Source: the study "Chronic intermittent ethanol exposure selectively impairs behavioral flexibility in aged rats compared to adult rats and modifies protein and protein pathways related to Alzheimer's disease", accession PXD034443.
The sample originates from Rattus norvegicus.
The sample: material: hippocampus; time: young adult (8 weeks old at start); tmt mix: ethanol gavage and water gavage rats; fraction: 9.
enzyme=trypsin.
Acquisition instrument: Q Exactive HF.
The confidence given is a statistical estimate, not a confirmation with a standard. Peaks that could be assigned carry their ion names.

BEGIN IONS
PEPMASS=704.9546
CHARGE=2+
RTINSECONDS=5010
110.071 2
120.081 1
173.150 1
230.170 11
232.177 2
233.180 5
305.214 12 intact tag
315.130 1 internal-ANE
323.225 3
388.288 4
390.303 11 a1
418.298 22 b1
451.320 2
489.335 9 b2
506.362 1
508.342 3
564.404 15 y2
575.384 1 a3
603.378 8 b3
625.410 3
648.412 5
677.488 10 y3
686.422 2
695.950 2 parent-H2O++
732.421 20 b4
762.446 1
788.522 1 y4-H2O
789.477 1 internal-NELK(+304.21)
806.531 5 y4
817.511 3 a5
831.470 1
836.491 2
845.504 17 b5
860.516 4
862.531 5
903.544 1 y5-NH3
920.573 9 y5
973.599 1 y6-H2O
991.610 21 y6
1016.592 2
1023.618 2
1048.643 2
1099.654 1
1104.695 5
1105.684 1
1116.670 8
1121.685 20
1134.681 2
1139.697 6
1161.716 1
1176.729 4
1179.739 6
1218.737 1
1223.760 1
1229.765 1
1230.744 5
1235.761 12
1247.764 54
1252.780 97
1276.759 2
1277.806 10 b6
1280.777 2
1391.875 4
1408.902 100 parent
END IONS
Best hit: (+304.21)-IANELK(+304.21)L
Conf.: 90%
Other possibilities: (+304.21)-LANEIK(+304.21)L, probability 10%
Mods: a TMTpro tag on the N-terminus and a TMTpro tag on K6
Calculated monoisotopic mass: 1407.8946 Da
Error: +0.0 ppm
Share of listed intensity explained: 49%
Bond coverage: 6 of 6
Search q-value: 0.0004